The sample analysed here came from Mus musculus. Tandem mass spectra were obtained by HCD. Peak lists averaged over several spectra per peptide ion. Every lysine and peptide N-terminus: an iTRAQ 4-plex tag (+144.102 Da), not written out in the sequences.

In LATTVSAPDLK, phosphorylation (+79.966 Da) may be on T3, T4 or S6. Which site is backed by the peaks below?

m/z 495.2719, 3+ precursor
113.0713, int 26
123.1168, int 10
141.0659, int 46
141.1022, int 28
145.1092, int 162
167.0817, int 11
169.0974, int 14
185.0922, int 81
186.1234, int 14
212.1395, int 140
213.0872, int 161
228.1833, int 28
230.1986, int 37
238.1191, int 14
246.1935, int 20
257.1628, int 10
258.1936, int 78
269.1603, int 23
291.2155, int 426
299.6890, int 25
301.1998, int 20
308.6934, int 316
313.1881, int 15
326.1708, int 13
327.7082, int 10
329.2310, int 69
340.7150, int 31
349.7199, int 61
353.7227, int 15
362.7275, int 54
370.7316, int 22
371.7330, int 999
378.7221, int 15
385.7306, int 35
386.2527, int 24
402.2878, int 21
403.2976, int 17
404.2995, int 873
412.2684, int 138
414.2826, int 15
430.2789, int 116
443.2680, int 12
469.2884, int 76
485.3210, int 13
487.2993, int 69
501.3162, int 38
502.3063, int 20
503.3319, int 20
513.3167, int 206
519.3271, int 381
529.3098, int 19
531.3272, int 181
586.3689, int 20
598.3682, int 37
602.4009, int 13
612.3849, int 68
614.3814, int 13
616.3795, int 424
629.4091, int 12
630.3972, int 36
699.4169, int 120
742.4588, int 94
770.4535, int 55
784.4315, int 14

ion(s): b(4) at 531.3272 and b(5) at 630.3972 | fits: S6 | does not fit: T4. The modification must be on S6, not on T3, to fit b(3) at 430.2789, b(4) at 531.3272 and b(5) at 630.3972. The modification is on S6: LATTVS(+79.97)APDLK.

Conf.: 98%
Fragment matches: 141.1022 internal AP-CO | 145.1092 whole tag | 169.0974 internal AP | 185.0922 internal PD-CO | 213.0872 internal PD | 230.1986 a(1) | 258.1936 b(1) | 291.2155 y(1) | 299.6890 y(4)-H2O 2+ | 308.6934 y(4) 2+ | 326.1708 internal PDL | 329.2310 b(2) | 378.7221 y(6)-H3PO4 2+ | 402.2878 a(3) | 404.2995 y(2) | 412.2684 b(3)-H2O | 430.2789 b(3) | 501.3162 y(3)-H2O | 503.3319 a(4) | 513.3167 b(4)-H2O | 519.3271 y(3) | 529.3098 y(9)-H3PO4 2+ | 531.3272 b(4) | 598.3682 y(4)-H2O | 602.4009 a(5) | 612.3849 b(5)-H2O | 616.3795 y(4) | 630.3972 b(5) | 699.4169 b(6)-H3PO4 | 770.4535 b(7)-H3PO4